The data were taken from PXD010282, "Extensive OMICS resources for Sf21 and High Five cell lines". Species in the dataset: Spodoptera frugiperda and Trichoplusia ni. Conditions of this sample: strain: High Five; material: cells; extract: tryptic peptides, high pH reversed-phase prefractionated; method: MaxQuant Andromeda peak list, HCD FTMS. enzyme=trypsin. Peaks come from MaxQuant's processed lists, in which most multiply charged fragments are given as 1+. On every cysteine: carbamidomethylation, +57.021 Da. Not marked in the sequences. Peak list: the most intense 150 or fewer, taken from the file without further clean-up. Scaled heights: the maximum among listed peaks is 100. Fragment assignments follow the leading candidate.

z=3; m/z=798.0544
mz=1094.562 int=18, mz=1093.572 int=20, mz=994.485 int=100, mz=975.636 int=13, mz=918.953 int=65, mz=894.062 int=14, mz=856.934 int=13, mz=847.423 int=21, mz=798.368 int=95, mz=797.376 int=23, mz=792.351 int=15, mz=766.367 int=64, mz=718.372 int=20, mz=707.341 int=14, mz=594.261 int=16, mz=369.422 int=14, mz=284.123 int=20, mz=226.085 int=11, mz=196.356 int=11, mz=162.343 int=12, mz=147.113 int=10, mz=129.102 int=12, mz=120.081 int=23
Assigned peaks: 994.485 is y9, 766.367 is b7-NH3, 120.081 is immonium F, 847.423 is y8, 1093.572 is y10, 718.372 is y7, 129.102 is y1-H2O, 147.113 is y1
Possible identities:
* FPEKPSPDQCLVFEDSVNGVK: fairly confident
Modifications: only the fixed ones; Mass error: -0.1 ppm; Matched intensity: 43%; Cleavages seen: 5 of 20; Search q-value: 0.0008; Neutral mass: 2391.141 Da; Order taken from the database: F1-L11, D15-V20